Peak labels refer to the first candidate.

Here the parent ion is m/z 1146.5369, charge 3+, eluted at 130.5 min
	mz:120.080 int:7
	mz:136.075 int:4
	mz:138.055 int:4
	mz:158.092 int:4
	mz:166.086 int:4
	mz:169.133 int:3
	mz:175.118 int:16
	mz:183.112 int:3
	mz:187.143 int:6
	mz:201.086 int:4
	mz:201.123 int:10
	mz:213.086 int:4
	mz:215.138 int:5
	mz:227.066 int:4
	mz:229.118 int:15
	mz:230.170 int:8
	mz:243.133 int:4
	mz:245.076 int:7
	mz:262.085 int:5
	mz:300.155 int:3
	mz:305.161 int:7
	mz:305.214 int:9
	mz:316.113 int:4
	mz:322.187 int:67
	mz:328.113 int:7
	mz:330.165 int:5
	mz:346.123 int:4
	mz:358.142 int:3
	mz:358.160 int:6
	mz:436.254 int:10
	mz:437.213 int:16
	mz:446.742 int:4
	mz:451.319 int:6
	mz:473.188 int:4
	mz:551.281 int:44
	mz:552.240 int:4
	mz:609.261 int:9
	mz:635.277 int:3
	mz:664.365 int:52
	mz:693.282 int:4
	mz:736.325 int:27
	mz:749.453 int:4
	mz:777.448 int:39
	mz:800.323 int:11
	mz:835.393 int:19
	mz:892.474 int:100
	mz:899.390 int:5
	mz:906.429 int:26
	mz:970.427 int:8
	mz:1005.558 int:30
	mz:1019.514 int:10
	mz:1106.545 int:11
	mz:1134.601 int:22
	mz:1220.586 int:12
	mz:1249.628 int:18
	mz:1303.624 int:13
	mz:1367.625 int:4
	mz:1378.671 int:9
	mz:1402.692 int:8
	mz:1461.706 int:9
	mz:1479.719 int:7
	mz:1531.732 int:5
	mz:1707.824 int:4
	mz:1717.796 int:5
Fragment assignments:
- 120.080: imm(F)
- 158.092: y1-NH3
- 175.118: y1
- 183.112: int. SL-H2O
- 187.143: int. TI-CO
- 201.086: int. AE
- 201.123: int. SL
- 215.138: int. TI
- 227.066: int. ED-H2O
- 229.118: int. DL
- 243.133: int. LE
- 245.076: int. ED
- 262.085: int. M[Oxidation]N
- 300.155: int. IDA
- 305.161: y2-NH3
- 305.214: whole tag
- 316.113: int. DAE
- 322.187: y2
- 328.113: int. DET-H2O
- 330.165: int. TID
- 346.123: int. DET
- 358.160: int. DLE
- 436.254: b1
- 437.213: y3
- 473.188: int. DLED
- 551.281: b2
- 552.240: y4
- 635.277: y5-CH4SO
- 664.365: b3
- 736.325: y6-CH4SO
- 749.453: a4
- 777.448: b4
- 800.323: y6
- 835.393: y7-CH4SO
- 892.474: b5
- 899.390: y7
- 906.429: y8-CH4SO
- 970.427: y8
- 1005.558: b6
- 1019.514: y9-CH4SO
- 1106.545: y10-CH4SO
- 1134.601: b7
- 1220.586: y11-CH4SO
- 1249.628: b8
- 1367.625: y12-CH4SO
- 1378.671: b9
- 1461.706: b10-H2O
- 1479.719: b10
- 1707.824: b12
Peptide: [TMTpro]-MDLIDLEDETIDAEVM[Oxidation]NSLAVTM[Oxidation]DDFR (almost certain)
PTMs: a TMTpro tag on the N-terminus, oxidation on M16 and oxidation on M23 | Formula: C138[13C]7H234N32[15N]2O55S3 | Theoretical neutral mass: 3436.5896 Da | Precursor error: -0.2 ppm | Share of listed intensity explained: 89% | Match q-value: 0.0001 | Species: Mus musculus | Precursor neutral mass: 3436.589 Da | Stretches of unproven order: I11-D12, A13-L19, T22-M23

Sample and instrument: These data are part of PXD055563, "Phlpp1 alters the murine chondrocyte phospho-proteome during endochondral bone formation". Organism: Mus musculus. Conditions of this sample: material: chondrocytes; extract: total protein (unenriched); fraction: 12. Digestion protease: trypsin. MS/MS acquired on Orbitrap Fusion Lumos.